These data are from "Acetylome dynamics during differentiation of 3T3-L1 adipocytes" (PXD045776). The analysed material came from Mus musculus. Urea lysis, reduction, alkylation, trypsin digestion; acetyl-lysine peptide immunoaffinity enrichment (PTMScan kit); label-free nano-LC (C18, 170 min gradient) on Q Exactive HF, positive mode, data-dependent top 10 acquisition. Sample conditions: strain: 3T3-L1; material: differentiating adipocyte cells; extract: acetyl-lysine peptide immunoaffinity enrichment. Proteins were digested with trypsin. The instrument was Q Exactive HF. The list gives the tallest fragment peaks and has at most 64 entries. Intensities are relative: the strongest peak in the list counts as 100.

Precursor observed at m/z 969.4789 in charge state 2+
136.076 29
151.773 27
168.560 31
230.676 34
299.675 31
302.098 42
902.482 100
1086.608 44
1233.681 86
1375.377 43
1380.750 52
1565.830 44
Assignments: 902.48 = y8, 1086.61 = y9 +K(prop), 1233.68 = y10 +F, 1380.75 = y11 +F, 1565.83 = y13 +NA, 302.10 = b3 +DEG
Leading candidate: DEGANAFFK(prop)GAWSNVLR, possible
Measured neutral mass: 1936.943 Da